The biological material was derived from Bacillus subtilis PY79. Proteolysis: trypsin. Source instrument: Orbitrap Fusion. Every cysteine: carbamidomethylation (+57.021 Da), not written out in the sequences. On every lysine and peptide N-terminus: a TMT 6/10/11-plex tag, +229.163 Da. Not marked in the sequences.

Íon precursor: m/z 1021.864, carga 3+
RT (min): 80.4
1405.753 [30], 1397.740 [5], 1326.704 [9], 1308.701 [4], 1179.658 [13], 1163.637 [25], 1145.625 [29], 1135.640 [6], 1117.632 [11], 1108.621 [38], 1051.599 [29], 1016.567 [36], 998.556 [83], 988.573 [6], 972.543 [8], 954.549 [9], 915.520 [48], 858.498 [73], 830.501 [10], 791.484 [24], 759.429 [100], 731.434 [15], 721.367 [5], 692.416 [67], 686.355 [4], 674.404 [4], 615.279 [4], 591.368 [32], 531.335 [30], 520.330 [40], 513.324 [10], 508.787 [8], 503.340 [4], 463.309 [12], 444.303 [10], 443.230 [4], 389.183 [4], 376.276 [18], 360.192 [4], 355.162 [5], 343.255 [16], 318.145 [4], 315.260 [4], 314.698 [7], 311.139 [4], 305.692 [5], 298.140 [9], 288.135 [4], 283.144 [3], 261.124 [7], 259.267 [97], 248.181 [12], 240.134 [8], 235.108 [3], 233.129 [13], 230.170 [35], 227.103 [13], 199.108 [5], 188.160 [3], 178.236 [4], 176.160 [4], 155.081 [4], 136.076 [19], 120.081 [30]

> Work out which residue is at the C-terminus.
Lysine, symbol K.

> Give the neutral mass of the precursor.
3062.570 Da, obtained as 3 × (m/z − 1.00728).

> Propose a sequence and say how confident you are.
ITSPMVGTFYASSSPEAGPYVTAGSK
How sure: 99%
Alternative assignments: none in contention

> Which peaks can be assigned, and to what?
120.08 [immonium F], 136.08 [immonium Y], 155.08 [internal-GP], 199.11 [internal-PE-CO], 227.10 [internal-PE], 230.17 [whole tag], 233.13 [internal-PY-CO], 235.11 [internal-YA], 261.12 [internal-PY], 283.14 [internal-FY-CO], 298.14 [internal-PEA], 311.14 [internal-FY], 315.26 [a(1)+], 318.15 [internal-GPY], 343.26 [b(1)+], 355.16 [internal-PEAG], 360.19 [internal-PYV], 376.28 [y(1)+], 389.18 [internal-MVGT], 444.30 [b(2)+], 463.31 [y(2)+], 503.34 [a(3)+], 513.32 [b(3)-H2O+], 520.33 [y(3)+], 531.34 [b(3)+], 591.37 [y(4)+], 615.28 [internal-PEAGPY], 674.40 [y(5)-H2O+], 692.42 [y(5)+], 731.43 [a(5)+], 759.43 [b(5)+], 791.48 [y(6)+], 830.50 [a(6)+], 858.50 [b(6)+], 915.52 [b(7)+], 954.55 [y(7)+], 988.57 [a(8)+], 998.56 [b(8)-H2O+], 1016.57 [b(8)+], 1051.60 [y(8)+], 1108.62 [y(9)+], 1135.64 [a(9)+], 1145.63 [b(9)-H2O+], 1163.64 [b(9)+], 1179.66 [y(10)+], 1308.70 [y(11)+], 1326.70 [b(10)+], 1397.74 [b(11)+], 1405.75 [y(12)+]

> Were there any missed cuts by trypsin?
None were missed.